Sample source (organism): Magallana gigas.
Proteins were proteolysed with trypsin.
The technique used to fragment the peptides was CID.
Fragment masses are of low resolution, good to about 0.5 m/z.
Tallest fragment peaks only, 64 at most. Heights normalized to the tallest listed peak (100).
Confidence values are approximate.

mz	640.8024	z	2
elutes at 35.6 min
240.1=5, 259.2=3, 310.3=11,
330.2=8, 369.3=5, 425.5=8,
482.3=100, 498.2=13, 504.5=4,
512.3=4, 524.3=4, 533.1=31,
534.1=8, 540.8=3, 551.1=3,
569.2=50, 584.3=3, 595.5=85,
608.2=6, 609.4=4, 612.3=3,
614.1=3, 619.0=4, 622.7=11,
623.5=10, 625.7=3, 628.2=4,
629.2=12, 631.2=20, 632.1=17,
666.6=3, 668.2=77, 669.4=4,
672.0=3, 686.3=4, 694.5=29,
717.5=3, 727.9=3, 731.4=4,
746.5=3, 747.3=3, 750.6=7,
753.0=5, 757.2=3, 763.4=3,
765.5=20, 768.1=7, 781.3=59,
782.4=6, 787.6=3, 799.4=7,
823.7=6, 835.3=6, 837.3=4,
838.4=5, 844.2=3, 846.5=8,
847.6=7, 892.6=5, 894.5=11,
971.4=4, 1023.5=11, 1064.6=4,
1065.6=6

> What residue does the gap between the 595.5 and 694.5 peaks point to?
The residue matching the gap of 99.0 is valine (V), residue mass 99.1.

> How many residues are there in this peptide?
11 amino acid residues.

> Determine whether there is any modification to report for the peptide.
No, none to report.

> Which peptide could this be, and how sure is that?
EQEEAVIGDYK
How sure: 99%

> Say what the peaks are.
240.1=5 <b2-H2O>, 259.2=3 <?>, 310.3=11 <y2>,
330.2=8 <?>, 369.3=5 <b3-H2O>, 425.5=8 <?>,
482.3=100 <y4>, 498.2=13 <b4-H2O>, 504.5=4 <?>,
512.3=4 <y9++>, 524.3=4 <?>, 533.1=31 <?>,
534.1=8 <?>, 540.8=3 <?>, 551.1=3 <?>,
569.2=50 <?>, 584.3=3 <?>, 595.5=85 <y5>,
608.2=6 <?>, 609.4=4 <?>, 612.3=3 <?>,
614.1=3 <?>, 619.0=4 <?>, 622.7=11 <?>,
623.5=10 <?>, 625.7=3 <?>, 628.2=4 <?>,
629.2=12 <?>, 631.2=20 <?>, 632.1=17 <?>,
666.6=3 <?>, 668.2=77 <?>, 669.4=4 <?>,
672.0=3 <?>, 686.3=4 <b6>, 694.5=29 <y6>,
717.5=3 <?>, 727.9=3 <?>, 731.4=4 <?>,
746.5=3 <?>, 747.3=3 <?>, 750.6=7 <?>,
753.0=5 <?>, 757.2=3 <?>, 763.4=3 <?>,
765.5=20 <y7>, 768.1=7 <?>, 781.3=59 <?>,
782.4=6 <?>, 787.6=3 <?>, 799.4=7 <?>,
823.7=6 <?>, 835.3=6 <?>, 837.3=4 <?>,
838.4=5 <?>, 844.2=3 <?>, 846.5=8 <?>,
847.6=7 <?>, 892.6=5 <?>, 894.5=11 <y8>,
971.4=4 <b9>, 1023.5=11 <y9>, 1064.6=4 <?>,
1065.6=6 <?>